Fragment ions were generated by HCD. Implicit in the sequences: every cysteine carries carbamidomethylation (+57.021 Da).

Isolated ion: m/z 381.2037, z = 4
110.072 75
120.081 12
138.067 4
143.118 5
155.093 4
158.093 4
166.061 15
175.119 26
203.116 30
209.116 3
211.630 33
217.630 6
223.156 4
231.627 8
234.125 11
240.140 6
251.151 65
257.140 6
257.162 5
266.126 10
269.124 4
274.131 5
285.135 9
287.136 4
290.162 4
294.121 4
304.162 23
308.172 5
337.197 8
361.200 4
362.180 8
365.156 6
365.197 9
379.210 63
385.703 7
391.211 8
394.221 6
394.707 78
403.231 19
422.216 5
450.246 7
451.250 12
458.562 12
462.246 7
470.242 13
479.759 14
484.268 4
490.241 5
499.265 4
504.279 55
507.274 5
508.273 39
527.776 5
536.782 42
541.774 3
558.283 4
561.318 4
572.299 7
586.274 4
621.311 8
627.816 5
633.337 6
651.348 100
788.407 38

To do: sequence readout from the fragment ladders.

The precursor ion at m/z 381.2037 carries charge 4+, so its neutral mass is 1520.786 Da.

y series, read from the C-terminus, beginning at water plus a proton (19.018):
y1 175.119: +156.101 = R
y2 304.162: +129.043 = E
y3 403.231: +99.069 = V
y4 504.279: +101.048 = T
y5 651.348: +147.069 = F
y6 788.407: +137.059 = H
Remainder from the last y ion to MH+: 733.39 = a stretch that the mass alone does not identify

b fragments, read from the N-terminus, starting with one proton (1.007):
b2 251.151: +250.144 = a gap that fits H + L/I (order open)
b3 379.210: +128.059 = Q
b4 450.246: +71.036 = A
b5 507.274: +57.028 = G
b ion 621.311: +114.037 = a gap consistent with N, or G + G

Joining the ladders at b 621.311 and y 788.407: 113.08 = L/I

Sequence with mass gaps: (250.144 Da)QAG(114.037 Da)LHFTVER. Read L as L or I.

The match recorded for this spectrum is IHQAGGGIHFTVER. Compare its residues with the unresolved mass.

IH weighs 250.143, for the gap of 250.144.
GG weighs 114.043, for the gap of 114.037.
Calculated mass 1520.785 Da; observed 1520.786 Da.

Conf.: 0.99
Assignments: 651.348 -> y5, 394.707 -> y6²⁺, 110.072 -> imm H, 251.151 -> b2, 379.210 -> b3, 504.279 -> y4, 536.782 -> y10²⁺, 508.273 -> y9²⁺, 788.407 -> y6, 175.119 -> y1, 304.162 -> y2, 403.231 -> y3, 479.759 -> y8²⁺, 470.242 -> y13³⁺, 120.081 -> imm F, 451.250 -> y7²⁺, 266.126 -> internal-HQ, 285.135 -> internal-HF, 365.197 -> internal-GGIH, 362.180 -> b3-NH3, 621.311 -> b7, 385.703 -> y6-H2O²⁺, 450.246 -> b4, 572.299 -> y11²⁺, 257.140 -> internal-HF-CO, 633.337 -> y5-H2O, 308.172 -> internal-GIH, 490.241 -> b5-NH3, 507.274 -> b5, 627.816 -> y12-NH3²⁺, 527.776 -> y10-H2O²⁺, 287.136 -> y2-NH3, 361.200 -> b3-H2O, 158.093 -> y1-NH3, 223.156 -> a2, 499.265 -> y9-H2O²⁺